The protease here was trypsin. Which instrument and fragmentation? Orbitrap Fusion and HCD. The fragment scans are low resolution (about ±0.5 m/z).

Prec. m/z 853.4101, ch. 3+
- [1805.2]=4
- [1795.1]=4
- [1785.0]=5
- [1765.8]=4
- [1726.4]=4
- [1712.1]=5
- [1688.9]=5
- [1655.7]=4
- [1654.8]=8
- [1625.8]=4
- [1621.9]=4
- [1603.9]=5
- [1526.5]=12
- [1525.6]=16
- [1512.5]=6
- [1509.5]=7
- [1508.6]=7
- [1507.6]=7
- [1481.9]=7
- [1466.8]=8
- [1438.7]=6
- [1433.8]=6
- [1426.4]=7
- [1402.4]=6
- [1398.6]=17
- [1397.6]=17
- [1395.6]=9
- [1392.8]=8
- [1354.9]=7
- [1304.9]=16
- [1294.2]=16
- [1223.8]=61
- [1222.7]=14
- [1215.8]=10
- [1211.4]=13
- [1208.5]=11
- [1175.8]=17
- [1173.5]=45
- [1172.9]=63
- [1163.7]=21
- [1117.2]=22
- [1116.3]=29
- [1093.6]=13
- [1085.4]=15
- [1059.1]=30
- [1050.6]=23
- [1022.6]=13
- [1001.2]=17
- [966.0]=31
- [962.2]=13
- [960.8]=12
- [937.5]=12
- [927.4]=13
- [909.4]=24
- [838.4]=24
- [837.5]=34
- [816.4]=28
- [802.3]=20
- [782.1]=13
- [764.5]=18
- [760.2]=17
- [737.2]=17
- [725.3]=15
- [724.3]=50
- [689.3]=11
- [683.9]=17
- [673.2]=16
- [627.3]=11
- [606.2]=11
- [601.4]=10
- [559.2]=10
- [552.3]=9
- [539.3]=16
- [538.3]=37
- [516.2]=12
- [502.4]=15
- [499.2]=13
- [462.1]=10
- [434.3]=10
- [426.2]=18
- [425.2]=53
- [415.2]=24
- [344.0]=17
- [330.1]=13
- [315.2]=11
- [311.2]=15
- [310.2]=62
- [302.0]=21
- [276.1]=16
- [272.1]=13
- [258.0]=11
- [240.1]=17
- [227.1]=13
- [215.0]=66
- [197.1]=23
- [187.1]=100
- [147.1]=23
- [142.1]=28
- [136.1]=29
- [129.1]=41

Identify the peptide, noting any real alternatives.
1. ITLDDAFQEKCDENVLWLDYK 99%

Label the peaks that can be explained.
129.1 = y1-H2O; 136.1 = Imm-Y; 147.1 = y1; 187.1 = a2; 197.1 = b2-H2O; 215.0 = b2; 310.2 = y2; 315.2 = b6++; 415.2 = a4; 425.2 = y3; 426.2 = y3 iso1; 538.3 = y4; 539.3 = y4 iso1; 552.3 = y13+++; 724.3 = y5; 725.3 = y5 iso1; 782.1 = y19+++; 837.5 = y6; 1001.2 = y16++; 1050.6 = y8; 1116.3 = y18++ or b19-H2O++; 1163.7 = y19-H2O++; 1172.9 = y19++; 1397.6 = y11; 1398.6 = y11 iso1; 1507.6 = y12-H2O; 1654.8 = y13; 1655.7 = y13 iso1; 1765.8 = y14-NH3

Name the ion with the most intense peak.
The m/z 187.1 peak is a2, meaning the first 2 residues (IT), charge 1+, minus CO.

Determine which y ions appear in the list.
y1, y2, y3, y4, y5, y6, y8, y11, y13, y16 and y19.